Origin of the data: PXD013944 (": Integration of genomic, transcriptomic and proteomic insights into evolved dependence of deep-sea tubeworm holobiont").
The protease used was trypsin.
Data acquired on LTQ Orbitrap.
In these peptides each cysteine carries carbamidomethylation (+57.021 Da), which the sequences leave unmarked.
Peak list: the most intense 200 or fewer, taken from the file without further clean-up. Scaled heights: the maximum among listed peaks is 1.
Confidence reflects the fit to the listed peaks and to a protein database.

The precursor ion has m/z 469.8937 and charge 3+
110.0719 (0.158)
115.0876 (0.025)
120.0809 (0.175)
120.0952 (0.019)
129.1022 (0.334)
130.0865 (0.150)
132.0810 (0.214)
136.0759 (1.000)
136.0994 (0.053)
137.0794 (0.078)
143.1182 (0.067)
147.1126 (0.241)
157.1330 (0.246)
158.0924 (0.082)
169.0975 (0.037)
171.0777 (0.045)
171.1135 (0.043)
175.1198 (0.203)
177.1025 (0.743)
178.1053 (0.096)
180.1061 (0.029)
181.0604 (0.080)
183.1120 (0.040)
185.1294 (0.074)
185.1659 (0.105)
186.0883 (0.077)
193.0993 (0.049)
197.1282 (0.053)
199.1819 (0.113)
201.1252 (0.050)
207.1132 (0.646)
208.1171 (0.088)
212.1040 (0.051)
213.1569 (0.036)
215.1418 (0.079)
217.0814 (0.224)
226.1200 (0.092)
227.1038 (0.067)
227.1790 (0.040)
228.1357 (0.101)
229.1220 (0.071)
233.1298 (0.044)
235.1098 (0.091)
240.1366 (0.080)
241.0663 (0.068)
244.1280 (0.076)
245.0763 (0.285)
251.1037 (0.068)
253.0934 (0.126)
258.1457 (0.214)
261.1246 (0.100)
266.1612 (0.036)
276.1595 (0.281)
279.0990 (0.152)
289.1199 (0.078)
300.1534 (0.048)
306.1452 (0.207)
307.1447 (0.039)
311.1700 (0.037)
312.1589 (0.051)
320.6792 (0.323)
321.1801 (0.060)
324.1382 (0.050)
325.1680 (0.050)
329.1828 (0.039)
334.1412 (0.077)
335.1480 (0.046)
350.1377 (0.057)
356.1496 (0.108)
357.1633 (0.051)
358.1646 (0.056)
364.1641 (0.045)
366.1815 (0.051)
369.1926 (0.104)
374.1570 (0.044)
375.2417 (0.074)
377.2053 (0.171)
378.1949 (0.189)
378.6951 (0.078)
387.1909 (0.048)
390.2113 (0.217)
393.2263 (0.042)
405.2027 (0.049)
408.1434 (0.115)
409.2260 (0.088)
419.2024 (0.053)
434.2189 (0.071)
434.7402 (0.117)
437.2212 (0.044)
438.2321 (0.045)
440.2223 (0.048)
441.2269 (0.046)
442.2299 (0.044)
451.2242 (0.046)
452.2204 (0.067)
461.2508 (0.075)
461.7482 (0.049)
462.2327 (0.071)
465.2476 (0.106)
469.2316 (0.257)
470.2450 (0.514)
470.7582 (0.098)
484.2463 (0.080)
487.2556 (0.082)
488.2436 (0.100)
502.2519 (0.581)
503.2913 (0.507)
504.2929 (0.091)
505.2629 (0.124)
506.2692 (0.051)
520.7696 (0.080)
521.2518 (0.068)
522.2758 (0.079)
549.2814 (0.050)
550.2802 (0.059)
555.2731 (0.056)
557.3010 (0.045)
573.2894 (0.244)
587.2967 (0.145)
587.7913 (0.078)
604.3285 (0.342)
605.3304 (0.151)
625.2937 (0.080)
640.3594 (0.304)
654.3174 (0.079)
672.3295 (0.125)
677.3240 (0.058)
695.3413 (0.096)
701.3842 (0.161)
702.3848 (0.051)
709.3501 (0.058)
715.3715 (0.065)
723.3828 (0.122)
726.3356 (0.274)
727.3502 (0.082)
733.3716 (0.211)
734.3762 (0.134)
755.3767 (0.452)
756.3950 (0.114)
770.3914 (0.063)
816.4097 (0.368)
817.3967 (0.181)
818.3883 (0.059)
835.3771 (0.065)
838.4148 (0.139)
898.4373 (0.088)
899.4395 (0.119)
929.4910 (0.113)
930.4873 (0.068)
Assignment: AYDEIDKAPEEK
Match confidence: very high, 99%
Mods: none; Chemical formula: C61H94N14O24; Error: +1.9 ppm; Explained intensity: 30%; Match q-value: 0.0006; Order not shown by the fragments: A1-Y2
Marked peaks: 136.08 -> immonium Y, 207.11 -> a(2), 502.25 -> y(4), 816.41 -> y(7), 129.10 -> y(1)-H2O, 276.16 -> y(2), 573.29 -> y(5), 147.11 -> y(1), 258.15 -> y(2)-H2O, 701.38 -> y(6), 130.09 -> y(1)-NH3, 587.30 -> y(10) 2+, 408.14 -> int YDE, 929.49 -> y(8), 465.25 -> y(8) 2+, 235.11 -> b(2), 208.12 -> a(2) M+1, 520.77 -> y(9)-H2O 2+, 484.25 -> y(4)-H2O, 137.08 -> immonium Y M+1, 521.25 -> y(9)-NH3 2+, 930.49 -> y(8) M+1, 835.38 -> b(7), 350.14 -> b(3), 555.27 -> y(5)-H2O, 358.16 -> int DEI, 702.38 -> y(6) M+1, 405.20 -> y(3), 387.19 -> y(3)-H2O